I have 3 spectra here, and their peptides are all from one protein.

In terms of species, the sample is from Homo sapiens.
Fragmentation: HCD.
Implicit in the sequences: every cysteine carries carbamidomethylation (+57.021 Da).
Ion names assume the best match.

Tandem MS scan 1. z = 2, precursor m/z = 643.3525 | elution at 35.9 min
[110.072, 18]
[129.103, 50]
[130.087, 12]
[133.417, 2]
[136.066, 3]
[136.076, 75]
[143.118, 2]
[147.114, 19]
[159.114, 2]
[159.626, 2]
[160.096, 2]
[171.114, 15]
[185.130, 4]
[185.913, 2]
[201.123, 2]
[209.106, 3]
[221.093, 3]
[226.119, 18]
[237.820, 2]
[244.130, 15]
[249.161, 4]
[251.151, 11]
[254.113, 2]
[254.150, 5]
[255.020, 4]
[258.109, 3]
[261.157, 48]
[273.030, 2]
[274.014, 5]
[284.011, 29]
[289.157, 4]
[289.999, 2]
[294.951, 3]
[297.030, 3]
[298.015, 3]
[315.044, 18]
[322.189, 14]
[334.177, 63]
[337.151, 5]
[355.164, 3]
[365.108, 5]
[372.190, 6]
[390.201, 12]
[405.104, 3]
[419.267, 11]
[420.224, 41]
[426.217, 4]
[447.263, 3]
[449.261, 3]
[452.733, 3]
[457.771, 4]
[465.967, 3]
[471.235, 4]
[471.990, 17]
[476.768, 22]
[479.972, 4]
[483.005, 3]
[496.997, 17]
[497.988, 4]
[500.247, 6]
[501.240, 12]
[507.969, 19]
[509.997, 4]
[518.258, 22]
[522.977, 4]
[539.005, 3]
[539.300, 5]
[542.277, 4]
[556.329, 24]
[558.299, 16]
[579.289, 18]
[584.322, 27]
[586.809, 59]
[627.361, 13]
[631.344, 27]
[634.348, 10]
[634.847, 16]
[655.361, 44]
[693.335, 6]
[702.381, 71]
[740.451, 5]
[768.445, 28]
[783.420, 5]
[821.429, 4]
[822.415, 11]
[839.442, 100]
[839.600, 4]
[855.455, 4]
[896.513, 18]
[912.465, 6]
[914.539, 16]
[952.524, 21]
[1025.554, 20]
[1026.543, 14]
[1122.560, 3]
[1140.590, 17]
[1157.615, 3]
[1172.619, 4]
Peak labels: 147.114 [y1 +K] | 261.157 [y2 +N] | 390.201 [y3 +E] | 518.258 [y4 +Q] | 631.344 [y5 +I] | 702.381 [y6 +A] | 839.442 [y7 +H] | 420.224 [y7++] | 952.524 [y8 +L] | 476.768 [y8++] | 558.299 [y9++ +Y] | 1172.619 [y10 +G] | 586.809 [y10++] | 171.114 [b2 +IG] | 334.177 [b3 +Y] | 447.263 [b4 +L] | 584.322 [b5 +H] | 655.361 [b6 +A] | 768.445 [b7 +I] | 896.513 [b8 +Q] | 1025.554 [b9 +E] | 129.103 [y1-H2O] | 130.087 [y1-NH3] | 244.130 [y2-NH3] | 372.190 [y3-H2O] | 500.247 [y4-H2O] | 821.429 [y7-H2O] | 822.415 [y7-NH3] | 1122.560 [b10-NH3] | 143.118 [a2] | 419.267 [a4] | 556.329 [a5] | 627.361 [a6] | 740.451 [a7] | 634.348 [precursor-H2O++] | 185.130 [int. AI] | 209.106 [int. HA] | 221.093 [int. GY] | 251.151 [int. LH] | 258.109 [int. QE] | 322.189 [int. LHA] | 471.235 [int. GYLH] | 110.072 [Imm-H] | 136.076 [Imm-Y]
Best match: IGYLHAIQENK, firm, 99%

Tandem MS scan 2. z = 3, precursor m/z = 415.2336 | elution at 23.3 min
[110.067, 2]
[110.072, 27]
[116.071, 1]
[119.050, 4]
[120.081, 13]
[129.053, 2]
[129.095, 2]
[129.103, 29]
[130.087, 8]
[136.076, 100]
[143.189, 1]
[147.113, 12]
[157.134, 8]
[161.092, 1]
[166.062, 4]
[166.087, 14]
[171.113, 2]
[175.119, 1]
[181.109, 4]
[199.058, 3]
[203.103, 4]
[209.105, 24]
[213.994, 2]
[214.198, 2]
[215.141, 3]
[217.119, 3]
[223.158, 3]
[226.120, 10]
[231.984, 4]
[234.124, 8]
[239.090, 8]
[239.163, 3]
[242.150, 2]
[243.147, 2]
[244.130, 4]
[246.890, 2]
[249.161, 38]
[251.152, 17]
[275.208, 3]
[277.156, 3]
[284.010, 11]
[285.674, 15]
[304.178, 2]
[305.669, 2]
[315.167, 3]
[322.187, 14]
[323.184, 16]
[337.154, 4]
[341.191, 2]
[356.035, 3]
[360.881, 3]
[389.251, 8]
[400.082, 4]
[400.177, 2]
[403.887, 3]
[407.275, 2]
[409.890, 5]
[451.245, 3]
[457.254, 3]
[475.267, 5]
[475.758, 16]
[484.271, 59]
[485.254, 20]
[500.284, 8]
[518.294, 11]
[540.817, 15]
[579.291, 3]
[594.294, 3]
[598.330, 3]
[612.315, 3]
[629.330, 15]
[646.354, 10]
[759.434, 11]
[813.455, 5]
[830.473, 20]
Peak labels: 147.113 [y1 +K] | 275.208 [y2 +K] | 389.251 [y3 +N] | 518.294 [y4 +E] | 646.354 [y5 +Q] | 759.434 [y6 +I] | 830.473 [y7 +A] | 484.271 [y8++ +H] | 323.184 [y8+++] | 540.817 [y9++ +L] | 360.881 [y9+++] | 277.156 [b2 +YL] | 485.254 [b4 +HA] | 598.330 [b5 +I] | 129.103 [y1-H2O] | 130.087 [y1-NH3] | 500.284 [y4-H2O] | 629.330 [y5-NH3] | 315.167 [y5-NH3++] | 813.455 [y7-NH3] | 475.267 [y8-H2O++] | 475.758 [y8-NH3++] | 234.124 [b4-H2O++] | 249.161 [a2] | 457.254 [a4] | 181.109 [int. HA-CO] | 209.105 [int. HA] | 223.158 [int. LH-CO] | 242.150 [int. IQ] | 243.147 [int. NK] | 251.152 [int. LH] | 322.187 [int. LHA] | 110.072 [Imm-H] | 136.076 [Imm-Y]
Best match: YLHAIQENKK, firm, 99%

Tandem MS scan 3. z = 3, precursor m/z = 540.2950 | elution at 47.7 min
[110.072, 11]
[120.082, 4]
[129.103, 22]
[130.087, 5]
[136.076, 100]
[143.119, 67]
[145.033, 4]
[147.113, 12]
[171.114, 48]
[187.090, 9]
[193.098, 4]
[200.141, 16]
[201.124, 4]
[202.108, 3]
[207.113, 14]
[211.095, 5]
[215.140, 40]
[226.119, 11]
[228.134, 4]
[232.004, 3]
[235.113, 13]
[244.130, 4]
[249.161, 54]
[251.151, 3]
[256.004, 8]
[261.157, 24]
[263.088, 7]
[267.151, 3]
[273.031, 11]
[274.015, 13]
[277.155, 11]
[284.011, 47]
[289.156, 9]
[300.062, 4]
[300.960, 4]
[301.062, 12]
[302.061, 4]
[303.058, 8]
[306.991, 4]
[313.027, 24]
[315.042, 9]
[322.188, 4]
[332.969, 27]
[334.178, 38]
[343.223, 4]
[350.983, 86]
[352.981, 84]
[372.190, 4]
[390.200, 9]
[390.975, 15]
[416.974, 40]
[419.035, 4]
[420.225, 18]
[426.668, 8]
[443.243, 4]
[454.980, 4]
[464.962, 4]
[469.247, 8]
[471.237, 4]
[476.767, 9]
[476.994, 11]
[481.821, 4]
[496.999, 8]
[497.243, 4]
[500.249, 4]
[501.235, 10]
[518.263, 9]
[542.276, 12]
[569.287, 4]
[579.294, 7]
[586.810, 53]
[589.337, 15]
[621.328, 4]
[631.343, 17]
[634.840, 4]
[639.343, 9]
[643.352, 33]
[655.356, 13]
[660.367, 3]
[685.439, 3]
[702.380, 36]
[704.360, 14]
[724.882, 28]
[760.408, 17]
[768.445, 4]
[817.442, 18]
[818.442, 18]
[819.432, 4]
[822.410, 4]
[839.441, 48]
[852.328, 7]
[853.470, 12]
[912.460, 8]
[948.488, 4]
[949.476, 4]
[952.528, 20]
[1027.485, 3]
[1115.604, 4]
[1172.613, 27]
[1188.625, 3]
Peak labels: 147.113 [y1 +K] | 261.157 [y2 +N] | 390.200 [y3 +E] | 518.263 [y4 +Q] | 631.343 [y5 +I] | 702.380 [y6 +A] | 839.441 [y7 +H] | 420.225 [y7++] | 952.528 [y8 +L] | 476.767 [y8++] | 1172.613 [y10 +GY] | 586.810 [y10++] | 643.352 [y11++ +I] | 724.882 [y12++ +Y] | 760.408 [y13++ +A] | 171.114 [b2 +VA] | 334.178 [b3 +Y] | 129.103 [y1-H2O] | 130.087 [y1-NH3] | 244.130 [y2-NH3] | 372.190 [y3-H2O] | 187.090 [y3-NH3++] | 500.249 [y4-H2O] | 501.235 [y4-NH3] | 822.410 [y7-NH3] | 634.840 [y11-NH3++] | 143.119 [a2] | 249.161 [int. YI-CO] | 251.151 [int. LH] | 277.155 [int. YI] | 322.188 [int. LHA] | 471.237 [int. GYLH] | 497.243 [int. YIGY] | 110.072 [Imm-H] | 136.076 [Imm-Y]
Best match: VAYIGYLHAIQENK, firm, 99%

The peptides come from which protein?
Small integral membrane protein 8 (SMIM8, Q96KF7).

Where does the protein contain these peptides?
VAYIGYLHAIQENK (61-74), IGYLHAIQENK (64-74), YLHAIQENKK (66-75).

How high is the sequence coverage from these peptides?
15 of 97 residues covered (15%).